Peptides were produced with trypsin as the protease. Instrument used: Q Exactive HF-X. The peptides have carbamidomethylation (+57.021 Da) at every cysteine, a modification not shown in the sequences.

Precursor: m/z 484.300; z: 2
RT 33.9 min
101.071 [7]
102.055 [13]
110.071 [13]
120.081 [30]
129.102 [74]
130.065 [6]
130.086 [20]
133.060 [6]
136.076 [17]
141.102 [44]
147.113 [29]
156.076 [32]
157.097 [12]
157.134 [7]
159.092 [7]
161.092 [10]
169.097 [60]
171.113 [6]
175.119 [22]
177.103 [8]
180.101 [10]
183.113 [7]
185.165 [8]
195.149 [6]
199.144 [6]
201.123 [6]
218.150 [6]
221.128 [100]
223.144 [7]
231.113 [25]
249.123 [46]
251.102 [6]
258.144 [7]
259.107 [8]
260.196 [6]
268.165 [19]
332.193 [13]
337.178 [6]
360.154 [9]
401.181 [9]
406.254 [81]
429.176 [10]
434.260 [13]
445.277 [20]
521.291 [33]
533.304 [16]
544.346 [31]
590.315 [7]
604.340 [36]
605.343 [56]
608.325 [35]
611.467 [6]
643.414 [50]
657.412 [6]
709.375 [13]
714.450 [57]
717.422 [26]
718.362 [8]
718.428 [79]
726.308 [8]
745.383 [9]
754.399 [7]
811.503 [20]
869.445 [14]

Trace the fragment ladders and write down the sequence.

Precursor: m/z 484.300; charge: 2+; neutral mass: 966.585 Da.

y fragments, read from the C-terminus, starting with one water and one proton (19.018):
y1 147.113: +128.095 = K
y2 218.150: +71.037 = A
y3 332.193: +114.043 = N
y4 445.277: +113.084 = L/I
y5 544.346: +99.069 = V
y6 643.414: +99.068 = V
y7 714.450: +71.036 = A
y8 811.503: +97.053 = P
Delta mass, final y ion to intact peptide (MH+): 156.09 = a gap that may be R, or G + V (this step gives no order)

What the steps support is [gap 156.09]PAVVLNAK; they leave the rest open. L is written for L/I.

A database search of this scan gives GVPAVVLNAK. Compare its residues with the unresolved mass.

156.09 Da is GV, whose residues add up to 156.090.
Peptide mass: 966.586 Da (calculated).

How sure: near certain
Fragment ions:
147.113 y1
218.150 y2
332.193 y3
445.277 y4
544.346 y5
643.414 y6
714.450 y7
811.503 y8
406.254 y8^2
157.097 b2
130.086 y1-NH3
201.123 y2-NH3
129.102 a2
268.165 internal VPA